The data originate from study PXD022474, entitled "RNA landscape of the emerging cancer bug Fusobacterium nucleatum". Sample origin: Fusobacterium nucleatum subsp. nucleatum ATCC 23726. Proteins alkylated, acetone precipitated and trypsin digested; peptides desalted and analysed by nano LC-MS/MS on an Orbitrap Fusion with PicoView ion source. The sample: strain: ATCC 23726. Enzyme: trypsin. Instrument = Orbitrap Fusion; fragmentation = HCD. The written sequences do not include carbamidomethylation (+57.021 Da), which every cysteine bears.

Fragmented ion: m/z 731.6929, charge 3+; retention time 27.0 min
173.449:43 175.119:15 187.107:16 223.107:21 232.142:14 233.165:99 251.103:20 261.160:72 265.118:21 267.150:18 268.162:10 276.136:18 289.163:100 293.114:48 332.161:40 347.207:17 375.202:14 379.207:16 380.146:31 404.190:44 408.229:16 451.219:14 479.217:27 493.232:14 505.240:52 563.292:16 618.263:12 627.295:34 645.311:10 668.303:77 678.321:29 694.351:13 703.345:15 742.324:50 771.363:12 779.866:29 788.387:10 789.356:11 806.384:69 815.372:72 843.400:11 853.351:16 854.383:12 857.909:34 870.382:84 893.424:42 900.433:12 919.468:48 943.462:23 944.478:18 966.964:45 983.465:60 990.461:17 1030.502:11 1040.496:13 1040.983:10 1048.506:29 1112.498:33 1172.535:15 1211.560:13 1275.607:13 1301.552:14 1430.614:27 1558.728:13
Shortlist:
  IFFAGVKEENDKFYTN[Deamidated]GGR | 0.99
Modifications: deamidation on N16 | Formula: C100H145N25O31 | Calculated mass: 2192.0538 Da | Explained intensity: 47% | Backbone bonds with an ion: 15 of 18 | Protein match: Phosphoribosylamine--glycine ligase (purD, Q8REV7)
What each peak is:
y1	175.119
y2	232.142
y3	289.163
y4	404.190
y5	505.240
y6	668.303
y7	815.372
y8	943.462
y10	1172.535
y12	1430.614
y13	1558.728
y13^2+	779.866
y15^2+	857.909
y16^2+	893.424
y17^2+	966.964
y18^2+	1040.496
b2	261.160
b3	408.229
a2	233.165
YT internal	265.118
FAG internal	276.136
FAGV internal	375.202
YTN[Deamidated] internal	380.146